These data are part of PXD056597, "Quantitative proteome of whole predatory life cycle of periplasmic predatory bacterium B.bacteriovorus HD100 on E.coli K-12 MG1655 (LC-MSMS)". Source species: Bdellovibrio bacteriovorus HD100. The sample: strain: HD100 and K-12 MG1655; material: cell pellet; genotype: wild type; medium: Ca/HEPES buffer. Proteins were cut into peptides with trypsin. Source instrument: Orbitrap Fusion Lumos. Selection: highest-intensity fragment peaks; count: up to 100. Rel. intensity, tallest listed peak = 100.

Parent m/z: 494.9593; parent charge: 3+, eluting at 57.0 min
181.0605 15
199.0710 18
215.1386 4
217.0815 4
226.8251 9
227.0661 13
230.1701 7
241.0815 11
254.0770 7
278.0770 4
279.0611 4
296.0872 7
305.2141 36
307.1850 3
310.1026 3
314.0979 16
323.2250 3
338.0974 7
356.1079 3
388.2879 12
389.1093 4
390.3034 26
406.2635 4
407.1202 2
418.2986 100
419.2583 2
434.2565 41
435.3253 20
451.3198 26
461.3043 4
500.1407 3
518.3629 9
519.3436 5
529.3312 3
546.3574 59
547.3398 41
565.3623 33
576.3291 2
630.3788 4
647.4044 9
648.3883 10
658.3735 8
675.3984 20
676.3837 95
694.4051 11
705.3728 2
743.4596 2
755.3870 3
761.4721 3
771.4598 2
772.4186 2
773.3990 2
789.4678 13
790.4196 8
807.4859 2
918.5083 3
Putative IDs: {"[TMTpro]-EIELENK[TMTpro]": "99%"}
Modifications: a TMTpro tag on the N-terminus and a TMTpro tag on K7
Molecular formula: C53[13C]14H113N11[15N]4O21
Monoisotopic mass: 1481.8587 Da
Precursor error: -1.7 ppm
Matched intensity: 44%
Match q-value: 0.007
Protein: Chaperonin GroEL (groEL, Q6MRI1)
Location: 58-64
Species: Bdellovibrio bacteriovorus
Labelled peaks:
- y1, 451.3198
- y2, 565.3623
- y3, 694.4051
- y4, 807.4859
- b1, 434.2565
- b2, 547.3398
- b3, 676.3837
- b4, 789.4678
- b5, 918.5083
- b2-H2O, 529.3312
- b3-H2O, 658.3735
- b4-H2O, 771.4598
- a1, 406.2635
- a2, 519.3436
- a3, 648.3883
- a4, 761.4721
- whole tag, 305.2141